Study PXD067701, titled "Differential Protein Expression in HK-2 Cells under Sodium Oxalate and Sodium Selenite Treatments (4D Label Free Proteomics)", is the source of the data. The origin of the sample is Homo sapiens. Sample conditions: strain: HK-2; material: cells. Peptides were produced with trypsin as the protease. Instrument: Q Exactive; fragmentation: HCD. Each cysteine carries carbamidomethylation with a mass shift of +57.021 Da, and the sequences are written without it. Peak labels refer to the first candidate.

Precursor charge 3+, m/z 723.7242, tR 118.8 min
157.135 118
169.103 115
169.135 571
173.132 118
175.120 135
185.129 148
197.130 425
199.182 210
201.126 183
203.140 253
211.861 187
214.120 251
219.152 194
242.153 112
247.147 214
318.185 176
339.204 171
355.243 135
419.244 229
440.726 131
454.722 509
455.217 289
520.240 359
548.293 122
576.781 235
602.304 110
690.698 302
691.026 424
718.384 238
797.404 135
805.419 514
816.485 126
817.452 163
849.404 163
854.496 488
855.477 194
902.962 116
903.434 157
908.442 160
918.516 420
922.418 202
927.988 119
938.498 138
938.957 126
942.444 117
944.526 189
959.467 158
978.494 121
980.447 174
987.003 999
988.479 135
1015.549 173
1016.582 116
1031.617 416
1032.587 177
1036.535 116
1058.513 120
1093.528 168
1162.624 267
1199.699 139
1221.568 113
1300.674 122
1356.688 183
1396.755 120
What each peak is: 987.003 is y18++, 169.135 is a2+, 805.419 is y7+, 197.130 is b2+, 918.516 is y8+, 1162.624 is y10+, 718.384 is y6+, 419.244 is y3+, 1356.688 is y12+, 938.498 is y17++, 175.120 is y1+, 548.293 is y4+, 978.494 is y18-NH3++, 902.962 is y16++
Candidates:
1) VPPATAFEGHMLLSGLEPFR, firm, 99%
Molecular formula: C100H153N25O27S
Monoisotopic mass: 2168.1088 Da
Error: +19.3 ppm
Bond coverage: 11 of 19
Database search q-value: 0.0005